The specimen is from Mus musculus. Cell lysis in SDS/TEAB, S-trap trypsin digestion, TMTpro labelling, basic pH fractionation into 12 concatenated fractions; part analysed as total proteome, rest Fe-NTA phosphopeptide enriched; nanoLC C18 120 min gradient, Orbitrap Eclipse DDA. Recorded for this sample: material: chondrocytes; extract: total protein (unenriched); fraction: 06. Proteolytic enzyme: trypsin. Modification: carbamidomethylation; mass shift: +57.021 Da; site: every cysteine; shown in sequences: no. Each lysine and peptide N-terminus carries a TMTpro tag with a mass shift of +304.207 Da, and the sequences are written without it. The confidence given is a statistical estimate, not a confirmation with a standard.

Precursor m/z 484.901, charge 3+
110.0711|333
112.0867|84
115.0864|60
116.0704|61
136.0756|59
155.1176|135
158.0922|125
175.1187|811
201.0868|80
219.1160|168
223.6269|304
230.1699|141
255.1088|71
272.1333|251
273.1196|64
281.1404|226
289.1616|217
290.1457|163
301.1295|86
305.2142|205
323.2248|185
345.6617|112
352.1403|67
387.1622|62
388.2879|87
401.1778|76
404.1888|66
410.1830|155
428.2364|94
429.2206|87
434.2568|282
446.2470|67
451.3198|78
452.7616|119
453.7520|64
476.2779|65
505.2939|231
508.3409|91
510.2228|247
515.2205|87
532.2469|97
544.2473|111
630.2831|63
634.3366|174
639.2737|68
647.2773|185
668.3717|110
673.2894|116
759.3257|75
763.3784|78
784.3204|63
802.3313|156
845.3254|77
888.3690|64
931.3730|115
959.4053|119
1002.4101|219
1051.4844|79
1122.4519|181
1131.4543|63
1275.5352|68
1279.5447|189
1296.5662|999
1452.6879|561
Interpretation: EAEEEN(deam)RDR
Certainty: near certain, 99%
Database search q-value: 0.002
Protein's organism: Mus musculus
Fragment annotation:
y1	175.1187
y2	290.1457
y3	446.2470
y3++	223.6269
y4++	281.1404
y5++	345.6617
y6++	410.1830
y8++	510.2228
b1	434.2568
b2	505.2939
b3	634.3366
b4	763.3784
y1-NH3	158.0922
y2-H2O	272.1333
y2-NH3	273.1196
y3-H2O	428.2364
y3-NH3	429.2206
y4-NH3	544.2473
y5-NH3	673.2894
y6-NH3	802.3313
y6-H2O++	401.1778
y7-NH3	931.3730
y8-NH3	1002.4101
p	1452.6879
AE internal	201.0868
N(deam)RD internal	387.1622
immonium R-NH3	112.0867
cleaved tag	305.2142